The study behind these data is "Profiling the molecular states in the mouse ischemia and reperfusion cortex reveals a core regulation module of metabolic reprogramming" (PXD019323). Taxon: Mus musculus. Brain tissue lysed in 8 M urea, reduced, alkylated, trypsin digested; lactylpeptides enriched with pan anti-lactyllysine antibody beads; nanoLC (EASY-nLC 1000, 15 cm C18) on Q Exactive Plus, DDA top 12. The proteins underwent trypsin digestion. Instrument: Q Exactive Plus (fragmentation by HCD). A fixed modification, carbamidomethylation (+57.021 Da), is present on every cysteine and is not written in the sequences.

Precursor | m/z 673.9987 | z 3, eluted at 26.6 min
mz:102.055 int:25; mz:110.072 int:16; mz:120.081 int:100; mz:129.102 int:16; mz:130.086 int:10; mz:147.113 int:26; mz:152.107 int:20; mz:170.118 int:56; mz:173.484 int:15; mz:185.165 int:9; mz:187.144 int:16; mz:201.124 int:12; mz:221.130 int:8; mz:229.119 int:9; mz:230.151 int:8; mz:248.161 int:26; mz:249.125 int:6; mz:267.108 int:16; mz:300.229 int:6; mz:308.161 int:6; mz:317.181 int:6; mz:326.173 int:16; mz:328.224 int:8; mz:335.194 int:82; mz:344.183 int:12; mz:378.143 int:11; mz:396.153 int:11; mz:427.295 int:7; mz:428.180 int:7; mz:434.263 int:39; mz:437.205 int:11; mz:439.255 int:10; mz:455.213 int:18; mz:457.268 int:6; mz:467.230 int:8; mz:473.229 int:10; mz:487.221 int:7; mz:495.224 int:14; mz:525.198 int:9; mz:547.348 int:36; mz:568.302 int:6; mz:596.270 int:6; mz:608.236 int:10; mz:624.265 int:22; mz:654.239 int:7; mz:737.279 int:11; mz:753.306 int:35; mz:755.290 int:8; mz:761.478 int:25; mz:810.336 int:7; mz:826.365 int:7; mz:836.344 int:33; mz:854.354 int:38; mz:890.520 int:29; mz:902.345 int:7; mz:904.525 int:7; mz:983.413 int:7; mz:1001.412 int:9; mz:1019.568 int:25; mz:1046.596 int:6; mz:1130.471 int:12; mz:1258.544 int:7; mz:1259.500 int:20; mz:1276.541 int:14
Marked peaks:
* 147.113 = y1
* 248.161 = y2
* 335.194 = y3
* 434.263 = y4
* 547.348 = y5
* 761.478 = y6
* 890.520 = y7
* 1019.568 = y8
* 229.119 = b2
* 495.224 = b4
* 624.265 = b5
* 753.306 = b6
* 854.354 = b7
* 1001.412 = b8
* 1130.471 = b9
* 1259.500 = b10
* 129.102 = y1-H2O
* 130.086 = y1-NH3
* 230.151 = y2-H2O
* 317.181 = y3-H2O
* 836.344 = b7-H2O
* 983.413 = b8-H2O
* 201.124 = a2
* 467.230 = a4
* 596.270 = a5
* 826.365 = a7
* 221.130 = TF-CO internal
* 249.125 = TF internal
* 267.108 = EH internal
* 300.229 = K[hydroxyisobutyryl]L-CO internal
* 326.173 = EK[hydroxyisobutyryl]-H2O internal
* 328.224 = K[hydroxyisobutyryl]L internal
* 344.183 = EK[hydroxyisobutyryl] internal
* 378.143 = EEH-H2O internal
* 396.153 = EEH internal
* 427.295 = K[hydroxyisobutyryl]LV internal
* 439.255 = EK[hydroxyisobutyryl]L-H2O internal
* 455.213 = EEK[hydroxyisobutyryl]-H2O internal
* 457.268 = EK[hydroxyisobutyryl]L internal
* 473.229 = EEK[hydroxyisobutyryl] internal
* 525.198 = EEHE internal
* 102.055 = immonium E
* 110.072 = immonium H
* 120.081 = immonium F
Assignment: VEEHEETFEEK[hydroxyisobutyryl]LVSTK
Conf.: probable, 90%
Also possible: nothing close
PTMs: hydroxyisobutyrylation on K11
Monoisotopic mass: 2018.9684 Da
Mass error: +2.9 ppm
Share of listed intensity explained: 78%
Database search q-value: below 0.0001
From protein: Neurofilament medium polypeptide (Nefm, P08553)